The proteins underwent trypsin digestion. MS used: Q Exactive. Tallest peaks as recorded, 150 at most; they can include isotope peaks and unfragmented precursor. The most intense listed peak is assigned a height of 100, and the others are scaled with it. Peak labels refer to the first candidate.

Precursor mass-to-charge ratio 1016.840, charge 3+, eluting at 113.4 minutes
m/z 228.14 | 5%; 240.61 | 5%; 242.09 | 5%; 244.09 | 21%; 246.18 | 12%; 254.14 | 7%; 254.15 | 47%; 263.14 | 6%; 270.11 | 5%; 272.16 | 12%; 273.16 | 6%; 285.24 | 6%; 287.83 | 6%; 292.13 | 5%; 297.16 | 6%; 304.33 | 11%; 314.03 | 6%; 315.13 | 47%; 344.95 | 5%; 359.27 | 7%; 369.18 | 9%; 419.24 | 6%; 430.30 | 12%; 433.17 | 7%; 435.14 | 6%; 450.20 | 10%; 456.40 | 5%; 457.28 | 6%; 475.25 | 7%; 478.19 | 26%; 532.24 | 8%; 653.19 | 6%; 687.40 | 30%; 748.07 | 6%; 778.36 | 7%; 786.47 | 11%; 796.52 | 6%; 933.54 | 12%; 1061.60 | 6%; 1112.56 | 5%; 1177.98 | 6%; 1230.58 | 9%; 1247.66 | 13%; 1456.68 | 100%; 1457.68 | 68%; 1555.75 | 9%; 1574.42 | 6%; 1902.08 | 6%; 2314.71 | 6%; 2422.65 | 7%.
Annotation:
| m/z | ion |
|---|---|
| 228.14 | internal VGA |
| 246.18 | y(2)+ |
| 254.15 | b(3)-H2O+ |
| 272.16 | b(3)+ |
| 315.13 | internal GEQ |
| 359.27 | y(3)+ |
| 430.30 | y(4)+ |
| 475.25 | internal PLYT |
| 687.40 | y(7)+ |
| 786.47 | y(8)+ |
| 933.54 | y(9)+ |
| 1061.60 | y(10)+ |
| 1247.66 | y(12)+ |
Candidate: ASLMPLYTSESMLTFEGEQFVGAEAIVK (probable)
Monoisotopic mass: 3047.4872 Da
Backbone bonds with an ion: 9 of 27
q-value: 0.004
Observed mass: 3047.498 Da
Residues the ladder does not order: A1-L3, M4-E16, G17-E18, G22-E24, V27-K28